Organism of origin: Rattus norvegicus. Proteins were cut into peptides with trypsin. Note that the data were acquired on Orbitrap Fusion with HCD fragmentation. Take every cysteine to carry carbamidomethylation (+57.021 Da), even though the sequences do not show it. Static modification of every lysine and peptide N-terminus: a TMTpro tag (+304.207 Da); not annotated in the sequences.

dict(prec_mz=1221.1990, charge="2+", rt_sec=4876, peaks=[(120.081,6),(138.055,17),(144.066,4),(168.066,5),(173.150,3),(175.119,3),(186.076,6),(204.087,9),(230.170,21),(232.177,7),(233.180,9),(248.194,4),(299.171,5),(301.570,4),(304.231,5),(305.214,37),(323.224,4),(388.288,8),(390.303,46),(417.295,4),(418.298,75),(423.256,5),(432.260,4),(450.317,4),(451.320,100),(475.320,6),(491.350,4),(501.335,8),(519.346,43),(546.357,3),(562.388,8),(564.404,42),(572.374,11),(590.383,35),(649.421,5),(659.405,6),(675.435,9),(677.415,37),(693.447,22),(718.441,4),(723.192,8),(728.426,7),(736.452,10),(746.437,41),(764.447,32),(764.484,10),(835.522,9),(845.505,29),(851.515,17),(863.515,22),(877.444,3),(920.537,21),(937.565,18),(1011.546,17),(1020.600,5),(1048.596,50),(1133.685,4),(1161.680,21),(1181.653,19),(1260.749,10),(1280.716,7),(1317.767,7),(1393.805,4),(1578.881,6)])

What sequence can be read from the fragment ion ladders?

The precursor sits at m/z 1221.1990 with charge 2+, so the neutral mass is 2440.383 Da.

y ladder, read from the C-terminal end, beginning with water plus a proton (19.018):
y1 451.320: +432.302 = K(+304.21)
y2 564.404: +113.084 = L/I
y3 693.447: +129.043 = E
y4 764.484: +71.037 = A
y5 851.515: +87.031 = S
y6 1011.546: +160.031 = C(+57.02)
y8 1181.653: +170.107 = a gap that could be A + V, or G + L/I
y9 1280.716: +99.063 = V
y10 1393.805: +113.089 = L/I
y12 1578.881: +185.076 = a gap that could be A + N, or G + Q
The whole peptide (MH+) lies 862.51 above the last y ion, matching a gap, not read here

The b ladder begins at 1.007 (a proton) and is read from the N-terminus:
b1 418.298: +417.291 = L/I with the terminal +304.21
b2 519.346: +101.048 = T
b3 590.383: +71.037 = A
b4 677.415: +87.032 = S
b5 764.447: +87.032 = S
b6 863.515: +99.068 = V
b7 920.537: +57.022 = G
b8 1048.596: +128.059 = Q
b9 1161.680: +113.084 = L/I
b10 1260.749: +99.069 = V
b11 1317.767: +57.018 = G

Between the cleavages of b 1317.767 and y 1011.546, by the precursor mass: 113.09 = L/I

So the match is LTASSVGQIVGLCSAEIK, and its mass works out to 2440.386 Da. The mass differences alone cannot distinguish L from I.

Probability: 0.99
Peak annotations: int(GQI) = 299.171, tag ion = 305.214, a1 = 390.303, b1 = 418.298, y1 = 451.320, a2 = 491.350, b2-H2O = 501.335, b2 = 519.346, a3 = 562.388, y2 = 564.404, b3-H2O = 572.374, b3 = 590.383, a4 = 649.421, b4-H2O = 659.405, y3-H2O = 675.435, b4 = 677.415, y3 = 693.447, a5 = 736.452, b5-H2O = 746.437, b5 = 764.447, y4 = 764.484, a6 = 835.522, b6-H2O = 845.505, y5 = 851.515, b6 = 863.515, b7 = 920.537, y6 = 1011.546, a8 = 1020.600, b8 = 1048.596, a9 = 1133.685, b9 = 1161.680, y8 = 1181.653, b10 = 1260.749, y9 = 1280.716, b11 = 1317.767, y10 = 1393.805, y12 = 1578.881